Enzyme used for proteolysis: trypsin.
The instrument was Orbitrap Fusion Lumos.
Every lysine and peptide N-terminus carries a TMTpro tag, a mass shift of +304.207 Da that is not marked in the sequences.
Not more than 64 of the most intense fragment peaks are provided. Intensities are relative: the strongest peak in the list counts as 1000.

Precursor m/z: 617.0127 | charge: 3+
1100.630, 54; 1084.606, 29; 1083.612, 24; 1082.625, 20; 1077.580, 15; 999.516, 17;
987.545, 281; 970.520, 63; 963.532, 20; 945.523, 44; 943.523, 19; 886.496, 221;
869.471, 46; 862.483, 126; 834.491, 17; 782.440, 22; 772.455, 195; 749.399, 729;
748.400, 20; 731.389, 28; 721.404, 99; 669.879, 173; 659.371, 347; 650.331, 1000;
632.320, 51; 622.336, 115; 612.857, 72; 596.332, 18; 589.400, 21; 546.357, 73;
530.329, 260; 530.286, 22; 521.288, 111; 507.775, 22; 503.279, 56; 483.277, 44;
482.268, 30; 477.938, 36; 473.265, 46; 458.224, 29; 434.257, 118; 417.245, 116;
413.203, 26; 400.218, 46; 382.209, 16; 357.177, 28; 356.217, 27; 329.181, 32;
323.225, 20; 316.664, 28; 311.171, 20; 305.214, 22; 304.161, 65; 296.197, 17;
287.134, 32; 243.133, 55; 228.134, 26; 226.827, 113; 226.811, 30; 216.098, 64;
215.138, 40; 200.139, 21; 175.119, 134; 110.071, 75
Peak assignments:
- 175.119: y1
- 304.161: y2
- 417.245: y3
- 530.329: y4
- 659.371: y5
- 772.455: y6
- 886.496: y7
- 987.545: y8
- 1100.630: y9
- 434.257: b1
- 521.288: b2
- 650.331: b3
- 749.399: b4
- 862.483: b5
- 963.532: b6
- 1077.580: b7
- 287.134: y2-NH3
- 400.218: y3-NH3
- 869.471: y7-NH3
- 970.520: y8-NH3
- 1082.625: y9-H2O
- 1083.612: y9-NH3
- 503.279: b2-H2O
- 632.320: b3-H2O
- 731.389: b4-H2O
- 945.523: b6-H2O
- 622.336: a3
- 721.404: a4
- 834.491: a5
- 200.139: int NL-CO
- 215.138: int LT
- 216.098: int TN
- 228.134: int NL
- 243.133: int LE
- 311.171: int LTN-H2O
- 329.181: int LTN
- 356.217: int LEI
- 357.177: int NLE
- 458.224: int TNLE
- 305.214: whole tag
Best hit: ESEVLTNLEILER
Probability: 0.99
Modified residues: only the fixed ones
Precursor mass error: -0.1 ppm
Intensity explained: 83%
Observed mass: 1848.016 Da
Residues the ladder does not order: none